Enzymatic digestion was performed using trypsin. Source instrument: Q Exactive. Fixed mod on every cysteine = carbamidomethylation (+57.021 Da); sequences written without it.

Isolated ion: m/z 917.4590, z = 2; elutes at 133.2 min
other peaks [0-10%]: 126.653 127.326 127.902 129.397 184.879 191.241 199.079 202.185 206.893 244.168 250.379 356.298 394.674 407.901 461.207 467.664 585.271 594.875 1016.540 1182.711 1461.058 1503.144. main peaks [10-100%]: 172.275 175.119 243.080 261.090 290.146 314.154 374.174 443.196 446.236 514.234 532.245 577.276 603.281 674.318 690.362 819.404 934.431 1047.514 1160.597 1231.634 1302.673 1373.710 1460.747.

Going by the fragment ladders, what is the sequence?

Precursor m/z = 917.4590, charge = 2+, neutral mass = 1832.903 Da.

Starting from water plus a proton (19.018), the y series reads from the C-terminus:
y1 175.119: +156.101 = R
y2 290.146: +115.027 = D
y ion 446.236: +156.090 = tentatively R, or G + V, order unknown
y ion 577.276: +131.040 = M
y ion 690.362: +113.086 = L/I
y ion 819.404: +129.042 = E
y ion 934.431: +115.027 = D
y ion 1047.514: +113.083 = L/I
y ion 1160.597: +113.083 = L/I
y ion 1231.634: +71.037 = A
y ion 1302.673: +71.039 = A
y ion 1373.710: +71.037 = A
y ion 1460.747: +87.037 = S
From the end of the y ladder to the whole peptide (MH+): 373.16 = an open gap

The b ions, taken from the N-terminus, build up from a proton (1.007):
b2 261.090: +260.083 = tentatively E + M, order unknown
b3 374.174: +113.084 = L/I
b4 461.207: +87.033 = S
b5 532.245: +71.038 = A
b6 603.281: +71.036 = A
b7 674.318: +71.037 = A

Partial sequence: [260.083 Da]LSAAALLDELM[156.090 Da]DR. I and L are not distinguished.

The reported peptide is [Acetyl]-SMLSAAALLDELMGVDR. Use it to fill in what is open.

The gap of 260.083 is [Acetyl]-SM, calculated 260.083.
The gap of 156.090 is GV, calculated 156.090.
The whole peptide comes to 1832.901 Da, against 1832.903 measured.

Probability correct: 99%
Peaks accounted for: {"y1": 175.119, "y2": 290.146, "y4": 446.236, "y5": 577.276, "y6": 690.362, "y7": 819.404, "y8": 934.431, "y9": 1047.514, "y10": 1160.597, "y11": 1231.634, "y12": 1302.673, "y13": 1373.710, "y14": 1460.747, "b2": 261.090, "b3": 374.174, "b4": 461.207, "b5": 532.245, "b6": 603.281, "b7": 674.318, "b2-18": 243.080, "b4-18": 443.196, "b5-18": 514.234, "b6-18": 585.271}